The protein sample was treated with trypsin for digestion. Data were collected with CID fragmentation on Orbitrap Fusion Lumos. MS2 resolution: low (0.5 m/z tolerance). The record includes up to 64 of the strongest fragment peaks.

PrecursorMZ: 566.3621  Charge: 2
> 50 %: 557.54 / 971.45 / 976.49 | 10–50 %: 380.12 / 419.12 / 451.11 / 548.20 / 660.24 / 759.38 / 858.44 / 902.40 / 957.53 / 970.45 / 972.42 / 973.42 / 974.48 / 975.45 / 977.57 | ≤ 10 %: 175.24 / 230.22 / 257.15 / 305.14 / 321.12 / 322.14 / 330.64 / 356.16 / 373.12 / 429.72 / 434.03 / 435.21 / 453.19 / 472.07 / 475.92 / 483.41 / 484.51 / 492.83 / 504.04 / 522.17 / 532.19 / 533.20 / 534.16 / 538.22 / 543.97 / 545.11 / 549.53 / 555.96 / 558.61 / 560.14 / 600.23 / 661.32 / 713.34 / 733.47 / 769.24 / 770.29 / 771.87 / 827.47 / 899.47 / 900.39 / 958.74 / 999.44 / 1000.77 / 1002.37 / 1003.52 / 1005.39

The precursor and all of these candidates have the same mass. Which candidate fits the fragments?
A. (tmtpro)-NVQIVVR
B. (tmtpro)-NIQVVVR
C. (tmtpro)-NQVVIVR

Candidate B, (tmtpro)-NIQVVVR.

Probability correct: 0.99
Fragment assignments: y(2)-NH3 (257.15), y(3)-NH3 (356.16), y(3) (373.12), b(1) (419.12), b(2) (532.19), precursor-H2O++ (557.54), y(5) (600.23), b(3) (660.24), b(3) M+1 (661.32), y(6) (713.34), b(4) (759.38), b(5) (858.44), b(6) (957.53)